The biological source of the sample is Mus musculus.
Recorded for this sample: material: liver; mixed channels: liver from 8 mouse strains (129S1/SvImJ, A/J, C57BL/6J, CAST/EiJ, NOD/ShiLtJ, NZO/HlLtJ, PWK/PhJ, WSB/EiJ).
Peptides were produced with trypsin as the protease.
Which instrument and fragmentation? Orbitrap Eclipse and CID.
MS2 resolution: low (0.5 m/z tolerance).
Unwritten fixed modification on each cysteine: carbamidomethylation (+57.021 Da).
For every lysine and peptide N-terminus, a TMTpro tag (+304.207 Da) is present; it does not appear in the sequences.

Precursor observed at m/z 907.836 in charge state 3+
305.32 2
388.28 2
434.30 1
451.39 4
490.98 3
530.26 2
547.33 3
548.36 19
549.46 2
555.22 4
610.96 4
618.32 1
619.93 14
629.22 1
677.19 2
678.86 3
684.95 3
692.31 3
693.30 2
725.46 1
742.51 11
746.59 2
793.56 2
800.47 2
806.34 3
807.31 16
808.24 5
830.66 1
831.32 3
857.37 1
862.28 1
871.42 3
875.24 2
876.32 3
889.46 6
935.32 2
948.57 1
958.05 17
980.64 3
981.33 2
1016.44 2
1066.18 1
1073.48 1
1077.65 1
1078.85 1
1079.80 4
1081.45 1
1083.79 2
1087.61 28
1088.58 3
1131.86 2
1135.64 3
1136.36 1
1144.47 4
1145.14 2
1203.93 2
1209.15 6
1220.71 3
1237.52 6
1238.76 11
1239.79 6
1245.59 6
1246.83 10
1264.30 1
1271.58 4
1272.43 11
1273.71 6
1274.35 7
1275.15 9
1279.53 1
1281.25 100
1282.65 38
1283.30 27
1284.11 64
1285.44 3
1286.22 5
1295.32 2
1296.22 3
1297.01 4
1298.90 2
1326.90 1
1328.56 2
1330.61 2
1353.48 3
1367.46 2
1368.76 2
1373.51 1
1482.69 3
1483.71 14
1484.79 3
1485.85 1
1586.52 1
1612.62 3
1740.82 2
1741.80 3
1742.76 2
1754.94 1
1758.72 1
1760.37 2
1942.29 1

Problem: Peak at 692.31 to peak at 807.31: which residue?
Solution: With a residue mass of 115.03, aspartate (D) matches the gap of 115.00.

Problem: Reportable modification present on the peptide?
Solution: No reportable modification.

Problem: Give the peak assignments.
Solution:
y1 +K	451.39
y2 +P	548.36
y3 +K	980.64
y3(2+)	490.98
y5 +EE	1238.76
y5(2+)	619.93
y7 +ED	1482.69
y8(2+) +K	958.05
y11(2+) +EED	1144.47
b3 +EEE	692.31
b4 +D	807.31
b6(2+) +KE	684.95
b7 +D	1483.71
b7(2+)	742.51
b9 +EE	1741.80
b9(2+)	871.42
b10(2+) +K	1087.61
y2-H2O	530.26
y5-H2O	1220.71
y11-H2O(2+)	1135.64
y2 iso1	549.46
b4 iso1	808.24
b7 iso1	1484.79
b9 iso1	1742.76

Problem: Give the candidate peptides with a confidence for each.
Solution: EEEDKEDEEKPK [secure]